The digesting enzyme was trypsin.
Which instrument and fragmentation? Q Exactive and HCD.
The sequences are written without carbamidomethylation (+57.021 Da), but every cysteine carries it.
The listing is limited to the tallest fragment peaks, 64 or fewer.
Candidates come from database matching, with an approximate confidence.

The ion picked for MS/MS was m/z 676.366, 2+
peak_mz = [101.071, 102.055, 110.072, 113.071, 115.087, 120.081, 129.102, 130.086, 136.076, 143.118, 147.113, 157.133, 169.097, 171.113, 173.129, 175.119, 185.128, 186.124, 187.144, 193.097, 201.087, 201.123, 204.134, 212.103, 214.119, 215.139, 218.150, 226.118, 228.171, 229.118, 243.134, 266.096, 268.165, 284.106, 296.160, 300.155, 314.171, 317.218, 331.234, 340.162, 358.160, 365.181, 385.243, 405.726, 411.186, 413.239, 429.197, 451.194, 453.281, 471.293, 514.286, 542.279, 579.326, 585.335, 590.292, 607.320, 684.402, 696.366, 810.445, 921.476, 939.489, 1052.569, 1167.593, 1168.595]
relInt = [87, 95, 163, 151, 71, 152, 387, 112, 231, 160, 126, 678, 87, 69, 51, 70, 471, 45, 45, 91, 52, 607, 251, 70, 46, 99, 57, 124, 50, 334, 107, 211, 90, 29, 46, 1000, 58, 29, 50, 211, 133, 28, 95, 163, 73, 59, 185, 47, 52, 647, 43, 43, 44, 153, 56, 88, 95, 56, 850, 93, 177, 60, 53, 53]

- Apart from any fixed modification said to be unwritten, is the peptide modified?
  Modifications to report: none.

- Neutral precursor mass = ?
  Taking the proton mass 1.00728 off the m/z and then multiplying by 2 gives 1350.717 Da.

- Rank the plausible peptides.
  ALDIEPQNPGIGK
How sure: 0.99

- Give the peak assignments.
  101.071: Q immonium | 102.055: E immonium | 129.102: y1-H2O | 130.086: y1-NH3 | 143.118: internal GI-CO | 147.113: y1 | 157.133: a2 | 171.113: internal GI | 185.128: b2 | 186.124: y2-H2O | 201.123: internal LD-CO | 204.134: y2 | 212.103: internal NP | 215.139: internal IE-CO | 226.118: internal PQ | 229.118: internal LD | 243.134: internal IE | 268.165: internal PGI | 300.155: b3 | 317.218: y3 | 340.162: internal PQN | 358.160: internal DIE | 385.243: a4 | 405.726: y8^2+ | 413.239: b4 | 471.293: y5 | 514.286: a5 | 542.279: b5 | 585.335: y6 | 607.320: internal PQNPGI | 696.366: y7-NH3 | 810.445: y8 | 921.476: y9-H2O | 939.489: y9 | 1052.569: y10 | 1167.593: y11 | 1168.595: y11 iso1

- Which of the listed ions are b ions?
  b2, b3, b4 and b5.